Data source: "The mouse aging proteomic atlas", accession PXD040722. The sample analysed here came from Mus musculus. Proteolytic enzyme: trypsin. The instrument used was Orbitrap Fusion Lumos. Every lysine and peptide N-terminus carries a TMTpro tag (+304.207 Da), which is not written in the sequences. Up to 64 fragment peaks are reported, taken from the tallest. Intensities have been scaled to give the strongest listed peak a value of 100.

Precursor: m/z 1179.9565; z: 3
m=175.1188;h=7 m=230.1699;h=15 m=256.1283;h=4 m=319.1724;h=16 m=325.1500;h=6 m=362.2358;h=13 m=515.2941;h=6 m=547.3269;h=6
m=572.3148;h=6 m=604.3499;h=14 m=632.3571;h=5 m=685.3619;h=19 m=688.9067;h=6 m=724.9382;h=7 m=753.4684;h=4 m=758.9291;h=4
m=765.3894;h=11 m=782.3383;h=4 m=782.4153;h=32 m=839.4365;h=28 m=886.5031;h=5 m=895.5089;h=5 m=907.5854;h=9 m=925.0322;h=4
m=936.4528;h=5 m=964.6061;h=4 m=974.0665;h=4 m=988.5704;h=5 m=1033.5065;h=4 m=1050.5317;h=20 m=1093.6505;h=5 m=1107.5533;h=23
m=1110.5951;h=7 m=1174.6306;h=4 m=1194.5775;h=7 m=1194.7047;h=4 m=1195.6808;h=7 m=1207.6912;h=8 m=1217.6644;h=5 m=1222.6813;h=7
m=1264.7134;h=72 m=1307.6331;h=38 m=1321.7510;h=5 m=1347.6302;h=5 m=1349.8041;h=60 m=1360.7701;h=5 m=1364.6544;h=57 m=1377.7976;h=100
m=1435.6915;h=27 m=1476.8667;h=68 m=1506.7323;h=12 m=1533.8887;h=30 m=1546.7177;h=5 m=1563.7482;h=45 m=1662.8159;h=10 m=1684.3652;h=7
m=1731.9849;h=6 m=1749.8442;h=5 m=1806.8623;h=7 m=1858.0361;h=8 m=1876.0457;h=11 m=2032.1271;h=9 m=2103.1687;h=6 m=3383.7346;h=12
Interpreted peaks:
175.1188,y1
319.1724,y3
515.2941,y5
572.3148,y6
685.3619,y7
782.4153,y8
839.4365,y9
1050.5317,y11
1107.5533,y12
1194.5775,y13
1307.6331,y14
1364.6544,y15
1435.6915,y16
1506.7323,y17
1563.7482,y18
1662.8159,y19
1749.8442,y20
1806.8623,y21
362.2358,b1
907.5854,b3
964.6061,b4
1093.6505,b5
547.3269,b5 2+
1207.6912,b6
604.3499,b6 2+
1264.7134,b7
1377.7976,b8
1476.8667,b9
1533.8887,b10
1731.9849,b12
1876.0457,b14
2032.1271,b16
2103.1687,b17
765.3894,y8-NH3
936.4528,y10-NH3
1033.5065,y11-NH3
1347.6302,y15-NH3
1546.7177,y18-NH3
1360.7701,b8-NH3
758.9291,b10-NH3 2+
886.5031,b13-NH3 2+
1858.0361,b14-H2O
1349.8041,a8
256.1283,int GPT
325.1500,int GPP[Oxidation]G
Candidate peptides: {"GP[Oxidation]KGENGIVGPTGSVGAAGP[Oxidation]SGPNGPP[Oxidation]GPVGSR": "75%"}
Measured neutral mass: 3536.848 Da